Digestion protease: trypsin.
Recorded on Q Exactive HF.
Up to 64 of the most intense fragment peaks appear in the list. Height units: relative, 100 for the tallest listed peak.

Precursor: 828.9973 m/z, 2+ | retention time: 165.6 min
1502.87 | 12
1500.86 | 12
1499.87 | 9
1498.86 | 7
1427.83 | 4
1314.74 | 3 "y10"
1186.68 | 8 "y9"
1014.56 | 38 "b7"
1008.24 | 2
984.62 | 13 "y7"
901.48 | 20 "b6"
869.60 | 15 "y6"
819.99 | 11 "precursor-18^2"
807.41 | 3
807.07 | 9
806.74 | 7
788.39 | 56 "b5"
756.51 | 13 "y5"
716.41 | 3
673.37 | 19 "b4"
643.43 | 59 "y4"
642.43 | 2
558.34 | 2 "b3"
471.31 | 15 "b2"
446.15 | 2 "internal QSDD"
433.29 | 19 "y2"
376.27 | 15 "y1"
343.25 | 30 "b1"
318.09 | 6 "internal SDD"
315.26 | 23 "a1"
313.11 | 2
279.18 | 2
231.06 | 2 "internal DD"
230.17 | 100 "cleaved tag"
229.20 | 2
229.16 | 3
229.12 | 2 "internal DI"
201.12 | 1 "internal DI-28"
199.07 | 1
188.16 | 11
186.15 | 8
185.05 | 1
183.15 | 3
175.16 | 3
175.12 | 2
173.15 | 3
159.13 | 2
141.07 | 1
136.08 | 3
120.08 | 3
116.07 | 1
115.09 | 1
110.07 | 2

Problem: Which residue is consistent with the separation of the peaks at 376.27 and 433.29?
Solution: The gap equals 57.02 and corresponds to glycine (G), which has a residue mass of 57.02.

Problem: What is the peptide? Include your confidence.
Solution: (+229.16)-LQSDDILPLGK(+229.16), probability 99%